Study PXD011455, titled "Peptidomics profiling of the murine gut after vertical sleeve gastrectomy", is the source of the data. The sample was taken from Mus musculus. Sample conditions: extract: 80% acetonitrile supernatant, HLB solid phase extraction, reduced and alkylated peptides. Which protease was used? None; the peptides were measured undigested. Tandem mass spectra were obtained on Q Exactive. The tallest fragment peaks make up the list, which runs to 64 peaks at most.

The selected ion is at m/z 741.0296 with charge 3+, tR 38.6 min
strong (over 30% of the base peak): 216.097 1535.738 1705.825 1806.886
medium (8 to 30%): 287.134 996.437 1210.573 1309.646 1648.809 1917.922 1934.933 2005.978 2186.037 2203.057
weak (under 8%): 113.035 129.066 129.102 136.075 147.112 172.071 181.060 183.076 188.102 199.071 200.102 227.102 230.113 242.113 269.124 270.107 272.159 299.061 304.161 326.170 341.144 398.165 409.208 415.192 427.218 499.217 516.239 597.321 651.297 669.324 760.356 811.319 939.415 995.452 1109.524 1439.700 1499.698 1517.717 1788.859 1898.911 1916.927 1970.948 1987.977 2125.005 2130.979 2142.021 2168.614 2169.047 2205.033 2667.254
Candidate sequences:
#1 TNAQTGLPEVTIGKC[Carbamidomethyl]SSNTDK 0.99
Modifications: carbamidomethylation on C15
Monoisotopic mass: 2220.0692 Da
Precursor error: -1.0 ppm
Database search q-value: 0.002
From protein: BPI fold-containing family A member 2 (Bpifa2, P07743)
Residues the ladder does not order: T1-N2, P8-E9, S16-D20
Peak assignments:
y1-H2O	129.102
y1	147.112
a2	188.102
b2-NH3	199.071
int AQ	200.102
b2	216.097
int PE	227.102
y4-H2O++	230.113
b3-H2O	269.124
b3-NH3	270.107
int TGL	272.159
b3	287.134
int PEV	326.170
b4-NH3	398.165
b4	415.192
int PEVT	427.218
b5-NH3	499.217
b5	516.239
int PEVTIG	597.321
y6	651.297
b7-NH3	669.324
y7	811.319
y8	939.415
y9	996.437
y10	1109.524
y11	1210.573
y12	1309.646
y14-H2O	1517.717
y14	1535.738
y15	1648.809
y16	1705.825
y17-H2O	1788.859
y17	1806.886
y18-H2O	1916.927
y18-NH3	1917.922
y18	1934.933
y19-H2O	1987.977
y19	2005.978